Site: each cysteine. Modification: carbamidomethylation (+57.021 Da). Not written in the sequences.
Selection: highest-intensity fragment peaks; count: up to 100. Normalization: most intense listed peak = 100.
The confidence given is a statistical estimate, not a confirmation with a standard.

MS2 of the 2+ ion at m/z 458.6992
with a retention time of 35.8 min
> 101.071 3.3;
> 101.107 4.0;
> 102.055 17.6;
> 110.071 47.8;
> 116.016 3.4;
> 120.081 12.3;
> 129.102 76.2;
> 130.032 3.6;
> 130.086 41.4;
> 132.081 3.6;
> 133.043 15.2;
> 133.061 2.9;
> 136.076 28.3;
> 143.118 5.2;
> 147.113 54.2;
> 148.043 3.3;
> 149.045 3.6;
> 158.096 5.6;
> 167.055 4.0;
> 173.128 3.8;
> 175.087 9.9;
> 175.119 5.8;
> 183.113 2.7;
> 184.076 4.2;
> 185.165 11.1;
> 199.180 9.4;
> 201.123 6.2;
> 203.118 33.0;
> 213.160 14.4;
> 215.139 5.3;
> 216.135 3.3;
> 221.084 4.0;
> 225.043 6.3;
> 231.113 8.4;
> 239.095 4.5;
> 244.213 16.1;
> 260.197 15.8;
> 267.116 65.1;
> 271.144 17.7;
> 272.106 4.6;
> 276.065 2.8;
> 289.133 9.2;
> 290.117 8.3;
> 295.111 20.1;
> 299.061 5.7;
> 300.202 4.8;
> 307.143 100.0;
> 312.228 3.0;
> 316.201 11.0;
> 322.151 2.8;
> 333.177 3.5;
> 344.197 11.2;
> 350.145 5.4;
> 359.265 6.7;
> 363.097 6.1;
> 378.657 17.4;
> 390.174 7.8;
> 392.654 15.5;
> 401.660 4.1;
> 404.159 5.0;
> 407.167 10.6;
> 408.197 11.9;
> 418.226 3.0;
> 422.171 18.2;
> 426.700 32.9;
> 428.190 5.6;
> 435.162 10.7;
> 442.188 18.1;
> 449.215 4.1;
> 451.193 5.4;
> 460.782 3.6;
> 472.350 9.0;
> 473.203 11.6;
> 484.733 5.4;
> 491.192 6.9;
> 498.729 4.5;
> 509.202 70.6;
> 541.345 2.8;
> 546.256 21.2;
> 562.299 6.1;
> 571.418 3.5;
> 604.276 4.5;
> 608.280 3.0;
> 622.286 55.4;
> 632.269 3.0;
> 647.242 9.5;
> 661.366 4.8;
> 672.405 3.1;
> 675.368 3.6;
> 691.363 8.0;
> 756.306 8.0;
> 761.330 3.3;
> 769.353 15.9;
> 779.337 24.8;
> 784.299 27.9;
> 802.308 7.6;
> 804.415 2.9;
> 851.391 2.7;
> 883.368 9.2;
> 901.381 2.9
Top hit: M[Oxidation]FLSDCK
Assignment confidence: firm
Theoretical neutral mass: 915.3830 Da
Matched intensity: 52%
Bond coverage: 6 of 6
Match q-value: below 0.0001
Order not shown by the fragments: none
Ions assigned: 147.113 y1 | 307.143 y2 | 422.171 y3 | 509.202 y4 | 622.286 y5 | 769.353 y6 | 295.111 b2 | 408.197 b3 | 129.102 y1-H2O | 130.086 y1-NH3 | 289.133 y2-H2O | 290.117 y2-NH3 | 404.159 y3-H2O | 491.192 y4-H2O | 604.276 y5-H2O | 231.113 b2-CH4SO | 344.197 b3-CH4SO | 546.256 b5-CH4SO | 267.116 a2 | 426.700 parent-CH4SO^2+ | 363.097 SDC internal | 101.107 immonium K | 120.081 immonium F | 133.043 immonium C(cam)
Probable second peptide in the scan: EGEHPDHVIVIK/3 at m/z 458.25, with 260.197 y2 | 359.265 y3 | 472.350 y4 | 571.418 y5 | 802.308 b7 | 901.381 b8

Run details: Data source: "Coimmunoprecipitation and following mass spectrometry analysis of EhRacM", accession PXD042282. Biological source: Entamoeba histolytica HM-1:IMSS. Sample conditions: strain: HM-1:IMSS; material: trophozoites; genotype: HA-EhRacM overexpression; treatment: DSP crosslinking; medium: BIS medium; extract: anti-HA co-immunoprecipitation eluate. The digesting enzyme was trypsin. What were the spectra measured on? Orbitrap Fusion Lumos.